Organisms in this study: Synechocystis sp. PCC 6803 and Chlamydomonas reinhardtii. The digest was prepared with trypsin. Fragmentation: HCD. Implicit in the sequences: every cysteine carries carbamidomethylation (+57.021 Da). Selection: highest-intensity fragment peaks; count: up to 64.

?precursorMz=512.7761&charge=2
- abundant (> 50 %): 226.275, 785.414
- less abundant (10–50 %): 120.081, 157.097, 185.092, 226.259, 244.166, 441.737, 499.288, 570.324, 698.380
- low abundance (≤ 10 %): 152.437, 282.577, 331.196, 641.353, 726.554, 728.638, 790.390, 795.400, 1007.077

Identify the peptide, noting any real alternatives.
AAPSGAAPASPK
Probability correct: 99%
Could also be: none

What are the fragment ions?
y(2)+ at 244.166, y(3)+ at 331.196, y(5)+ at 499.288, y(6)+ at 570.324, y(7)+ at 641.353, y(8)+ at 698.380, y(9)+ at 785.414, y(10)++ at 441.737, int. PS-CO at 157.097, int. PS at 185.092

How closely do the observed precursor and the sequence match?
Error in ppm: +2.7 (calculated m/z 512.7747).

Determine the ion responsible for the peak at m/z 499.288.
The signal at m/z 499.288 corresponds to y(5)+, namely the last 5 residues (PASPK), charge 1+.

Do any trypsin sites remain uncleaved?
Count: 0.

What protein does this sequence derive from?
alcohol dehydrogenase (adhE, Q1RS84, Chlamydomonas reinhardtii), residues 42 to 53; number of other genes with the same peptide: 1.